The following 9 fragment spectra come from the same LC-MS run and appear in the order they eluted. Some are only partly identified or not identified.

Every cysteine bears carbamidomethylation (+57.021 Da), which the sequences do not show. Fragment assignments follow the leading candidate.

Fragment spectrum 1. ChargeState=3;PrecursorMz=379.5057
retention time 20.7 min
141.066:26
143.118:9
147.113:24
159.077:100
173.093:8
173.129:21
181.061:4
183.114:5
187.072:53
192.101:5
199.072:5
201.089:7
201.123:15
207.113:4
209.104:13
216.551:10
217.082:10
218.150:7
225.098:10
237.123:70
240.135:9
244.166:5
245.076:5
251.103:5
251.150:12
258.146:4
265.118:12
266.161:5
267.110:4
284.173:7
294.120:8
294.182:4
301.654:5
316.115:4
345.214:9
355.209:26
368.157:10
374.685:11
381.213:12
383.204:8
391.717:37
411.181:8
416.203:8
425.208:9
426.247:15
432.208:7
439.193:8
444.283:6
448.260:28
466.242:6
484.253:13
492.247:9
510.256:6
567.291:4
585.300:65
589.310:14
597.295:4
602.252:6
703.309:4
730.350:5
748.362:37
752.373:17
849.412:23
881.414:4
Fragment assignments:
147.11  y1+
251.15  b2+
294.18  y2+
381.21  y3+
411.18  b3+
492.25  y4-H2O+
510.26  y4+
Potential peptides:
#1 LHCESESFK | 90%
Mods: only the fixed ones | Chemical formula: C48H73N13O17S | Precursor error: -1.4 ppm | Share of listed intensity explained: 8% | Bond coverage: 6 of 8 | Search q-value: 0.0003
Likely interfering peptide: DAVTYTEHAK [z=3] - b2+ 187.07, y2+ 218.15, y3+ 355.21, y4+ 484.25, y5+ 585.30, y6+ 748.36, y7+ 849.41

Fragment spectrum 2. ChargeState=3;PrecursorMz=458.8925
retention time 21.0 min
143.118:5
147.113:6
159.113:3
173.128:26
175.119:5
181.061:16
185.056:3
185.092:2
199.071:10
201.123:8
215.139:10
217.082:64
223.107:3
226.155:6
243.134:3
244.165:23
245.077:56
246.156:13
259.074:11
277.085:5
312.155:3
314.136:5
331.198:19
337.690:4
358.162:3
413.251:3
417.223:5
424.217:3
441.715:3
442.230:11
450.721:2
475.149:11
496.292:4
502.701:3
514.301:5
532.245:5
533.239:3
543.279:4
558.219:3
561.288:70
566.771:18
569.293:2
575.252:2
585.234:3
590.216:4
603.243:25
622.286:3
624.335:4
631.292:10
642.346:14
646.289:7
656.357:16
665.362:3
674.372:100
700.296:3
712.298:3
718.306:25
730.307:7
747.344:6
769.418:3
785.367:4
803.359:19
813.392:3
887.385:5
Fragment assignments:
175.12  y1+
215.14  a2+
243.13  b2+
246.16  y2+
312.16  b3-H2O+
441.72  b8-NH3++
566.77  y10++
622.29  y11-H2O++
631.29  y11++
Potential peptides:
#1 LESQRLDGDDAR | 90%
Mods: none | Chemical formula: C54H91N19O23 | Precursor error: +1.6 ppm | Share of listed intensity explained: 9% | Bond coverage: 4 of 11 | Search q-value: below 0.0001
Likely interfering peptide: DELTESPK [z=2] - y1+ 147.11, y2+ 244.17, b2+ 245.08, y3+ 331.20, b3+ 358.16, y5+ 561.29, y6+ 674.37

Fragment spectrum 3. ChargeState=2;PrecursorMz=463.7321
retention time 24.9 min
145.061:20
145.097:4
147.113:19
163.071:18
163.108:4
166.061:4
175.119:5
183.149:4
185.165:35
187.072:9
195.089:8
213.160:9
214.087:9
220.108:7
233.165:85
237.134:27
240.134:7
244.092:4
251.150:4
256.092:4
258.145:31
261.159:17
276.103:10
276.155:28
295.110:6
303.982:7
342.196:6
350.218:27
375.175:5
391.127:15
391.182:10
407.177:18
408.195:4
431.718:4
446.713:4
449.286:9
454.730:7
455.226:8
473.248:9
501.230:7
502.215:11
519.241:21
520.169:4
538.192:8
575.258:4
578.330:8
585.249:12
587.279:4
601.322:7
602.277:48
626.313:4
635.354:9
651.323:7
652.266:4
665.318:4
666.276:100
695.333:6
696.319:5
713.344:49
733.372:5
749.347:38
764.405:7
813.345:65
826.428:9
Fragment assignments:
145.06  y2-H2O+
163.07  y2+
237.13  b2+
350.22  b3+
449.29  b4+
454.73  precursor-H2O++
578.33  b5+
635.35  b6+
Potential peptides:
#1 VHIVEGEGS | 90%
Mods: none | Chemical formula: C39H63N11O15 | Precursor error: -0.9 ppm | Share of listed intensity explained: 13% | Bond coverage: 6 of 8 | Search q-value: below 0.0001
Likely interfering peptide: LFM(+15.99)QDEK [z=2] - y1+ 147.11, b2+ 261.16, y2+ 276.16, y3+ 391.18, b3+ 408.20, y4+ 519.24, y5+ 666.28, y6+ 813.35

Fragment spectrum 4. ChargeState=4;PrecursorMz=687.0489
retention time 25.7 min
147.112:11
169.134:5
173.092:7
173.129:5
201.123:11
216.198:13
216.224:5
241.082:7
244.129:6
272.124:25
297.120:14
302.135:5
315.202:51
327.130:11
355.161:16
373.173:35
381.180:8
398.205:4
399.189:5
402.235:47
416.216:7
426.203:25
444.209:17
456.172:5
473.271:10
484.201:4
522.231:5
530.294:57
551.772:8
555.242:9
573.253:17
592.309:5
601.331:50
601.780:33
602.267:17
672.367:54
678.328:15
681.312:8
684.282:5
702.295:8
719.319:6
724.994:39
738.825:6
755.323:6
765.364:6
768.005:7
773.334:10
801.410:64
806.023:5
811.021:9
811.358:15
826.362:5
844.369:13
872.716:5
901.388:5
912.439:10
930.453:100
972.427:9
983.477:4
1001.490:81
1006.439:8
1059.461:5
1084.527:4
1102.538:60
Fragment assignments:
147.11  y1+
297.12  b3-H2O+
681.31  y11++
724.99  y18+++
738.83  y12++
768.01  y19+++
811.02  y20+++
811.36  y20+++ 13C
826.36  b7+
872.72  y22+++
Potential peptides:
#1 EGQEEPRGEEQDAEEDREQDLEK | 90%
Mods: none | Chemical formula: C108H169N33O51 | Precursor error: +0.7 ppm | Share of listed intensity explained: 11% | Bond coverage: 8 of 22 | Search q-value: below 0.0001
Likely interfering peptide: GDVTAEEAAGASPAK [z=2] - b3+ 272.12, y3+ 315.20, b4+ 373.17, y4+ 402.24, b5+ 444.21, y5+ 473.27, y6+ 530.29, b6+ 573.25, y7+ 601.33, y8+ 672.37, b7+ 702.30, b8+ 773.33, y9+ 801.41, b9+ 844.37, b10+ 901.39, y10+ 930.45, b11+ 972.43, y11+ 1001.49, b12+ 1059.46, y12+ 1102.54

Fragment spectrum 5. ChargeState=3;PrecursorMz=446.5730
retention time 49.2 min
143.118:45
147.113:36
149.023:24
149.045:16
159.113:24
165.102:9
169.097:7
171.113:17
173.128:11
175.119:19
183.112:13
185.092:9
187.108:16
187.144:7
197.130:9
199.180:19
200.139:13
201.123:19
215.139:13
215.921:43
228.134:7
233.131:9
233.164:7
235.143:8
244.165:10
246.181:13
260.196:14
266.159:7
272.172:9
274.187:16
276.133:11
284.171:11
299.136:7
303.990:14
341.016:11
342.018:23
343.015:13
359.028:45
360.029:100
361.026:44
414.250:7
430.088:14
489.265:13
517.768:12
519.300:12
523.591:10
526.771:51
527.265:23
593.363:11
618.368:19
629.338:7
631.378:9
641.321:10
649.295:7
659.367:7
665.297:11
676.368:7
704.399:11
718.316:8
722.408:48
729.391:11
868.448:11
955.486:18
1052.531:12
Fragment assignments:
147.11  y1+
159.11  a2+
169.10  b2-H2O+
187.11  b2+
266.16  y2-H2O+
284.17  y2+
517.77  y9-H2O++
526.77  y9++
641.32  y5+
868.45  y7+
955.49  y8+
1052.53  y9+
Potential peptides:
#1 VSVPSNLDLEHK | 99%
Mods: none | Chemical formula: C58H96N16O20 | Precursor error: -1.1 ppm | Share of listed intensity explained: 20% | Bond coverage: 7 of 11 | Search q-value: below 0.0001

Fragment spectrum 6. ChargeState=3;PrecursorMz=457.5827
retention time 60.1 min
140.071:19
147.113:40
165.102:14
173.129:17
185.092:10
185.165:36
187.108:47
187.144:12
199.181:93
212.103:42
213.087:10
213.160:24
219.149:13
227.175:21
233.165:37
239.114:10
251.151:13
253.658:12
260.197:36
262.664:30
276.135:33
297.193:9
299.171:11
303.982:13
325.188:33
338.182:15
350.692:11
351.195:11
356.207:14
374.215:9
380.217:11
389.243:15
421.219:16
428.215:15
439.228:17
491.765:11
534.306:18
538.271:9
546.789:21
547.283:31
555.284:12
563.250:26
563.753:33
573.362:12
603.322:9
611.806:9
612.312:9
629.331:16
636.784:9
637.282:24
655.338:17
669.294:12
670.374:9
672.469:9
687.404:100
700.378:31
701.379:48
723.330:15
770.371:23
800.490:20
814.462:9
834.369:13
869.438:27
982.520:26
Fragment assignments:
147.11  y1+
233.17  a2+
260.20  y2+
389.24  y3+
491.77  y8++
546.79  y9-H2O++
547.28  y9-NH3++
629.33  y10++
655.34  y5+
770.37  y6+
869.44  y7+
982.52  y8+
Potential peptides:
#1 IFQLVDHEEIK | 99%
Mods: none | Chemical formula: C63H99N15O19 | Precursor error: +1.5 ppm | Share of listed intensity explained: 22% | Bond coverage: 8 of 10 | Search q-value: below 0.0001

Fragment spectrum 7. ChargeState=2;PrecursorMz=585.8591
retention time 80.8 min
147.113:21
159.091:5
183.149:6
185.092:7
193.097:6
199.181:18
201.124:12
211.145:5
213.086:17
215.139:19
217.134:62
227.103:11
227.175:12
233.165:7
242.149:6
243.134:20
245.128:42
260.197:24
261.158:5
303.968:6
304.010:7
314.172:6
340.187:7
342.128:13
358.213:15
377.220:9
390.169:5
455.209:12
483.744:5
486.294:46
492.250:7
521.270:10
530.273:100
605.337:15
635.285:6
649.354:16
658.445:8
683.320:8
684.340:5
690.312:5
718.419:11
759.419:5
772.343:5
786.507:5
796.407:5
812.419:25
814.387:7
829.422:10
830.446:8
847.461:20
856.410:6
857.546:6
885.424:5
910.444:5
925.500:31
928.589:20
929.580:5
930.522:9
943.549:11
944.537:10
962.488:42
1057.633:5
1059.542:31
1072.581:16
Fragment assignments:
147.11  y1+
215.14  a2+
243.13  b2+
260.20  y2+
314.17  b3+
658.45  y6+
786.51  y7+
857.55  y8+
928.59  y9+
1057.63  y10+
Potential peptides:
#1 LEAAQALLTLK | 90%
Mods: none | Chemical formula: C53H95N13O16 | Precursor error: +1.4 ppm | Share of listed intensity explained: 15% | Bond coverage: 7 of 10 | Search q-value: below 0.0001
Likely interfering peptide: IPDEIIDMVK [z=2] - b2+ 211.15, y3+ 377.22, y4+ 492.25, y5+ 605.34, y6+ 718.42, b7+ 796.41, y7+ 847.46, y8+ 962.49, y9+ 1059.54

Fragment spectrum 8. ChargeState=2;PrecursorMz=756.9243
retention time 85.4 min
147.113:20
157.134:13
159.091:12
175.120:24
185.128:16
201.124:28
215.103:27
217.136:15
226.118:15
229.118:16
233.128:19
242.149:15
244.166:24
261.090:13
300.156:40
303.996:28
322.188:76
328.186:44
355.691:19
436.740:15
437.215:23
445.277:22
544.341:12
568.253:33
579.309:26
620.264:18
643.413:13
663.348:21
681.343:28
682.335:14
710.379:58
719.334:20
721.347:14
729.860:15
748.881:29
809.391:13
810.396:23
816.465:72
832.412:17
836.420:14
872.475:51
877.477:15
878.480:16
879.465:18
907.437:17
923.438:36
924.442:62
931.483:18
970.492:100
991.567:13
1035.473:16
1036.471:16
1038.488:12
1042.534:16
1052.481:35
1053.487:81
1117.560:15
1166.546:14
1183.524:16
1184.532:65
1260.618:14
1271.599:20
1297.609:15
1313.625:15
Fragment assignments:
147.11  y1+
816.47  y8+
931.48  y9+
Potential peptides:
#1 ILQNLDPPFSIAGK | 60%
#2 another sequence or form | 40%
Likely interfering peptide: VDIMENQIMDFR [z=2] - y1+ 175.12, b2+ 215.10, y2+ 322.19, b3+ 328.19, y3+ 437.22, y4+ 568.25, y5+ 681.34, y7+ 923.44, y8+ 1052.48, y9+ 1183.52

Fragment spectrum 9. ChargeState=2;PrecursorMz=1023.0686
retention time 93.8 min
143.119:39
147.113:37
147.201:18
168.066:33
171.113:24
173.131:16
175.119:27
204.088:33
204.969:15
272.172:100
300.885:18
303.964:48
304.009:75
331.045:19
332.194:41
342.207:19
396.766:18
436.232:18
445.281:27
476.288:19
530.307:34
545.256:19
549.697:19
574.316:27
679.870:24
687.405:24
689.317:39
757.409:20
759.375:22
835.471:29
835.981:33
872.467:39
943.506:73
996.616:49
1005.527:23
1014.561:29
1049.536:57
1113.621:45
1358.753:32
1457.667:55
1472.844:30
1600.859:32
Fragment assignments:
147.11  y1+
332.19  y3+
445.28  y4+
574.32  y5+
679.87  b12++
687.41  y6+
835.47  y15++
996.62  y9+
1014.56  precursor-NH3++
1049.54  b9+
1358.75  b12+
1600.86  b14+
Potential peptides:
#1 IFDTSLTRDPLVIELGQK | 90%
Mods: none | Chemical formula: C92H153N23O29 | Precursor error: +1.1 ppm | Share of listed intensity explained: 29% | Bond coverage: 7 of 17 | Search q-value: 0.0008

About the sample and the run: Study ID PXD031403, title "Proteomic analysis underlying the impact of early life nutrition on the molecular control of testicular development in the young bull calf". The sample material stems from Bos taurus. Conditions of this sample: material: testes parenchyma. Enzyme used for proteolysis: trypsin. Spectra were recorded on Q Exactive using HCD fragmentation.